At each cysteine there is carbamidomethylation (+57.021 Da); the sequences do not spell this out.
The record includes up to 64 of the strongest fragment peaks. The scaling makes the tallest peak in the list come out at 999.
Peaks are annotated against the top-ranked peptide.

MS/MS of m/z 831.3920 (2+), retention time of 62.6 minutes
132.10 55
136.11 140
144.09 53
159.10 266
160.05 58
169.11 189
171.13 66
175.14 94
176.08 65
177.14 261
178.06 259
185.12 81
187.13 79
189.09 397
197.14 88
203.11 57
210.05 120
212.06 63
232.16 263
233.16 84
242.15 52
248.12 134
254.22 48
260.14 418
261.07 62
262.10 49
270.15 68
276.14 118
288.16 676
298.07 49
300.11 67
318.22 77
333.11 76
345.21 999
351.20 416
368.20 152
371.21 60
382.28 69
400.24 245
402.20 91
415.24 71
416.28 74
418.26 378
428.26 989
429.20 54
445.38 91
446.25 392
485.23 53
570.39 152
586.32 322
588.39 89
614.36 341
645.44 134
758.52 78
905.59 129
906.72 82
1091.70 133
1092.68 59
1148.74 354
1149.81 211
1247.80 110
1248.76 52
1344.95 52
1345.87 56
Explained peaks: y5 = 445.38, y7 = 645.44, y8 = 758.52, y9 = 905.59, y11 = 1091.70, y12 = 1148.74, y13 = 1247.80, y14 = 1344.95, b2 = 203.11, b3 = 318.22, b4 = 415.24, y5-17 = 428.26, b2-18 = 185.12, b3-18 = 300.11, y1 or a2 = 175.14, y5-17+i = 429.20, y9+i = 906.72, y11+i = 1092.68, y12+i = 1149.81, y13+i = 1248.76
Proposed sequence: DSDPVGGEFLAEGGGVR (0.99)
Monoisotopic mass: 1660.7693 Da | Intensity explained: 27% | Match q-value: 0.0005 | Observed mass: 1660.769 Da | Cleavage: one end was not made by the enzyme | Order not shown by the fragments: D1-S2, G7-E8, A11-E12, G13-R17

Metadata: The digesting enzyme was trypsin. Peptide fragmentation: HCD. Fragment tolerance: 0.5 m/z.